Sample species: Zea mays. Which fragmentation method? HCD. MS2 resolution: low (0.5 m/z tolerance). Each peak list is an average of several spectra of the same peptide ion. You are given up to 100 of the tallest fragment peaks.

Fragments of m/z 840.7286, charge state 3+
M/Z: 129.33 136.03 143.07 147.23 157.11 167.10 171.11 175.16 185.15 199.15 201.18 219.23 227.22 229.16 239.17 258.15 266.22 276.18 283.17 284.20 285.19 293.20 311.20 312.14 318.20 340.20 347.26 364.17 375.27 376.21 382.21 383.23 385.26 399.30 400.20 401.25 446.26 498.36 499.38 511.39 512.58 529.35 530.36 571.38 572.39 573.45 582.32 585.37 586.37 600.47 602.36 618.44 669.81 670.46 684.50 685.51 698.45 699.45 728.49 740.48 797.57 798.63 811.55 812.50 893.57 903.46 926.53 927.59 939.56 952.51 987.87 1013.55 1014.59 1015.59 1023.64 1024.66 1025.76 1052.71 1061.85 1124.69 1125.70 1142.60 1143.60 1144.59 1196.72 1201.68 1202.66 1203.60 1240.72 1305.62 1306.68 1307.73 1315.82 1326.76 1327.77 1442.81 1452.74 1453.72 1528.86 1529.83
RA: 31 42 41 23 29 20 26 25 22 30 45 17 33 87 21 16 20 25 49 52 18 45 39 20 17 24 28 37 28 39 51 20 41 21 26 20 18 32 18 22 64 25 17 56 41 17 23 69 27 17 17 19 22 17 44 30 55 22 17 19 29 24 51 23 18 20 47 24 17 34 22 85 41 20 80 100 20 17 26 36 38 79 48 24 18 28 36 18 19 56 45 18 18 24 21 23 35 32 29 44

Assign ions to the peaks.
1023.64 → y8
512.58 → y8^2+
571.38 → y4
284.20 → y2
382.21 → b5-H2O
926.53 → y7
684.50 → y5
385.26 → y3
311.20 → b4-H2O
1124.69 → y9
797.57 → y6
1528.86 → y13
400.20 → b5
529.35 → b6-H2O
1326.76 → y11
927.59 → y7 13C
147.23 → y1
1327.77 → y11 13C
399.30 → y6^2+
266.22 → y2-H2O
740.48 → b16-H2O^2+
618.44 → b7
893.57 → b10

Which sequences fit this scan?
SGPSAFAGAM(+15.99)VSDSDTPEIIWTHK (confidence 0.99)

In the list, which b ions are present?
b5, b7 and b10.